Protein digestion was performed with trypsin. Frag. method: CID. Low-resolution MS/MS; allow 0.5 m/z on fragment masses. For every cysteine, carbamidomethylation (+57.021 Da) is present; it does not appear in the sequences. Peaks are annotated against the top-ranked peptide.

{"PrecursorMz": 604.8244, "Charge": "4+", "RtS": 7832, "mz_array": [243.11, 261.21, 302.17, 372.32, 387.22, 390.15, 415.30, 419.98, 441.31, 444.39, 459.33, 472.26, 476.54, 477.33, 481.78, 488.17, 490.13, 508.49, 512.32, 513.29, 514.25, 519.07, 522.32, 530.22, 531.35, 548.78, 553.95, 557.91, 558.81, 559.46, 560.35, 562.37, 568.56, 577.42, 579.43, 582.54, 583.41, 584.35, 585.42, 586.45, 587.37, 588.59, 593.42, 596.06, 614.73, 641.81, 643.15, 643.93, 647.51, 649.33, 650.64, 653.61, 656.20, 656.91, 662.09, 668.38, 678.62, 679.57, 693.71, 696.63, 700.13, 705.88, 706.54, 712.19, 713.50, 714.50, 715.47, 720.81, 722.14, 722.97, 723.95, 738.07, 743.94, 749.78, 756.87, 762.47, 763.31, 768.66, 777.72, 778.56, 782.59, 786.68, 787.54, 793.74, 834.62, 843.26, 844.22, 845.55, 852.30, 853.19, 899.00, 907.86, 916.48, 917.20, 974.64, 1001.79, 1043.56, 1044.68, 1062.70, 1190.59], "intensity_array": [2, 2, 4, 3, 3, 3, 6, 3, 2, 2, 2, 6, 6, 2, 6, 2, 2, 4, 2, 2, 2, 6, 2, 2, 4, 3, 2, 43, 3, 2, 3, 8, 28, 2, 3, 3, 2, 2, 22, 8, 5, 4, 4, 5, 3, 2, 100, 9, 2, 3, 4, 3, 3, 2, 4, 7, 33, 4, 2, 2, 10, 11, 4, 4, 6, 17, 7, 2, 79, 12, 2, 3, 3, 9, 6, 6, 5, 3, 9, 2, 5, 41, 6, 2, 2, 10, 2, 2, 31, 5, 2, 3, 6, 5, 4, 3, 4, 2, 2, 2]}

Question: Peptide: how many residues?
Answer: 23 residues.

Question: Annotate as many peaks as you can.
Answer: 302.17 b3; 415.30 b4; 472.26 b5; 557.91 b11-H2O^2+ or y10^2+; 568.56 y16^3+; 585.42 b6; 586.45 b6 M+1; 643.15 y12^2+; 653.61 y6; 678.62 y13^2+; 700.13 y20-H2O^3+ or y20-NH3^3+; 705.88 y20^3+; 714.50 b7; 715.47 b7 M+1; 722.14 y14^2+; 777.72 y15-H2O^2+; 786.68 y15^2+; 843.26 y16-H2O^2+; 845.55 b8; 852.30 y16^2+; 974.64 b9

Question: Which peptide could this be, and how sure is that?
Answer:
- MGILGIEMESAGLYLNAIHAGKK, very high, 99%

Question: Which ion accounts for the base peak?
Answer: The annotation at m/z 643.15 is y12^2+, which stands for the last 12 residues (GLYLNAIHAGKK), charge 2+.